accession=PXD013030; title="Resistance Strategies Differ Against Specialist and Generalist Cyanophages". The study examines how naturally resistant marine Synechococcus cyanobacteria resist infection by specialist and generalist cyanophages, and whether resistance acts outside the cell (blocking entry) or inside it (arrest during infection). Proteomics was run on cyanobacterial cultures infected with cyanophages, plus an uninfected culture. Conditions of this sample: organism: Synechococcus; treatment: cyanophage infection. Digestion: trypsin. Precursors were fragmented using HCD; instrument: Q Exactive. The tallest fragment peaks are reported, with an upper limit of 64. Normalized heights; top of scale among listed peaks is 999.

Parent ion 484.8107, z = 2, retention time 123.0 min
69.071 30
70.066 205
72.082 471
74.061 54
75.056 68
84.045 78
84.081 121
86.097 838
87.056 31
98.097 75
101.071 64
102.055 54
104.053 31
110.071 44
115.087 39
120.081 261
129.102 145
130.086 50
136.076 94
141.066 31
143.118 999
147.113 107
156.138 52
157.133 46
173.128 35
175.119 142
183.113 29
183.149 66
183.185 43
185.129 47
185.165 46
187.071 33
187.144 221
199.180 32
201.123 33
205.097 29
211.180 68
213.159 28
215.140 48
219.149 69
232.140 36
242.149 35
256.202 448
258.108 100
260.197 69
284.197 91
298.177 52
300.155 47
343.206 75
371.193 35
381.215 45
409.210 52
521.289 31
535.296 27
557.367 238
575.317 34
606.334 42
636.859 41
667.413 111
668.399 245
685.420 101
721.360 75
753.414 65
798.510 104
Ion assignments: 70.066 imm. P, 84.045 imm. Q-17, 84.081 imm. K-17, 86.097 imm. L/I, 101.071 imm. Q, 129.102 y1-18, 130.086 y1-17, 143.118 a1, 147.113 y1, 173.128 int SL-28, 183.113 int SL-18, 201.123 int SL, 242.149 int IQ, 256.202 a2, 260.197 y2, 284.197 b2, 298.177 int PSL, 557.367 y5, 667.413 y6-18, 668.399 y6-17, 685.420 y6, 798.510 y7
Shortlist:
1. (cam)-IIQPSLLK: 0.85
Modifications: carbamidomethylation on the N-terminus
Calculated mass: 967.6066 Da
Error: +0.2 ppm
Explained intensity: 59%
Order taken from the database: P4-L6